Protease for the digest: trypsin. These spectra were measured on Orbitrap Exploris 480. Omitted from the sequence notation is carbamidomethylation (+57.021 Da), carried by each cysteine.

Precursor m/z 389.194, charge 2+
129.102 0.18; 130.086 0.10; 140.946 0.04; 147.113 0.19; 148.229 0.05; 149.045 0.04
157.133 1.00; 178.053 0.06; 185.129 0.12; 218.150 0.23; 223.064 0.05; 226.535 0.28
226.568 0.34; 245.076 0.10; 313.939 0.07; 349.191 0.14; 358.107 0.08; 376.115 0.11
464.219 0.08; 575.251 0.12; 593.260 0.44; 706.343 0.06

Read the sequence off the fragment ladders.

The precursor at m/z 389.194, charge 2+, has a neutral mass of 776.373 Da.

y series from the C-terminal end, starting value H2O + H+ (19.018):
y1 147.113: +128.095 = K
y2 218.150: +71.037 = A
y3 349.191: +131.041 = M
y4 464.219: +115.028 = D
y5 593.260: +129.041 = E
y6 706.343: +113.083 = L/I
Beyond the last y ion, up to the whole peptide (MH+): 71.04 = A

With a calculated mass of 776.374 Da, AIEDMAK is the matched peptide. The masses do not tell L from I, so that choice is not read from the ladders.

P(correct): 99%
Peak identities: 129.102 y1-18 | 130.086 y1-17 | 147.113 y1 | 157.133 a2 | 185.129 b2 | 218.150 y2 | 245.076 int. ED | 349.191 y3 | 358.107 int. EDM-18 | 376.115 int. EDM | 464.219 y4 | 575.251 y5-18 | 593.260 y5 | 706.343 y6